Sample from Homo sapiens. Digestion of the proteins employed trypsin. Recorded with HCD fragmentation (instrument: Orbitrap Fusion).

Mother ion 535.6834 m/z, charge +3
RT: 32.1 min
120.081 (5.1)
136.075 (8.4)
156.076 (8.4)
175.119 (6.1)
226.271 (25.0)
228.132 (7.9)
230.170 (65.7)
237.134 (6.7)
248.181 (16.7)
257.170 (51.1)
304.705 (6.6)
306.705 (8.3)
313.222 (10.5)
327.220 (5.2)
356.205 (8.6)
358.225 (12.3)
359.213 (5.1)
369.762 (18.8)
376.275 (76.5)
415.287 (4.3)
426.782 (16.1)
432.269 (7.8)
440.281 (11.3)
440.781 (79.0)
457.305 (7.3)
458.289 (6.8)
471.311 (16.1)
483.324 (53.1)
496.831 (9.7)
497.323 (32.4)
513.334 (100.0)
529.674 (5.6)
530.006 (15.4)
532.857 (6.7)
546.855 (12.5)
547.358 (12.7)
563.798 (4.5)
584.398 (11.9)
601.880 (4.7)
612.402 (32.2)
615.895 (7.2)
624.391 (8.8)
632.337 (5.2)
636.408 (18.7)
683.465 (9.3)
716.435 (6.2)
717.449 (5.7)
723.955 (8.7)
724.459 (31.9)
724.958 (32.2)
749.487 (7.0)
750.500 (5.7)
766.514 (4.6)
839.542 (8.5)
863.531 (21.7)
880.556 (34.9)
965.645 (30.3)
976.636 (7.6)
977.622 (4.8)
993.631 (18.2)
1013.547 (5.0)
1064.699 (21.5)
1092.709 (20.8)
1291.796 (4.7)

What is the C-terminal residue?
It is lysine (K).

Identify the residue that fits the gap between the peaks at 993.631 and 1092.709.
A residue mass of 99.068, that of valine (V), matches the observed gap of 99.078.

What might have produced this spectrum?
(+229.16)-ARPVINIVHK(+229.16)
Confidence: 0.99

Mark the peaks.
228.132 is internal IN, 230.170 is cleaved tag, 237.134 is internal VH, 257.170 is y2²⁺, 306.705 is y3²⁺, 327.220 is b4²⁺, 376.275 is y1, 432.269 is b6-NH3²⁺, 440.281 is b2-NH3, 440.781 is b6²⁺, 457.305 is b2, 497.323 is b7²⁺, 513.334 is y2, 529.674 is precursor-H2O³⁺, 530.006 is precursor-NH3³⁺, 546.855 is b8²⁺, 547.358 is b8²⁺ iso1, 612.402 is y3, 636.408 is b4-NH3, 749.487 is b5-NH3, 766.514 is b5, 863.531 is b6-NH3, 880.556 is b6, 965.645 is a7, 993.631 is b7, 1092.709 is b8

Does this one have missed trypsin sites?
Count: 0.

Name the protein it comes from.
Integrin alpha-3 (ITGA3, P26006), residues 462 to 471.

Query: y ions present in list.
y1, y2 and y3.

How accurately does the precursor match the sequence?
A theoretical m/z of 535.6837 puts the error at -0.5 ppm.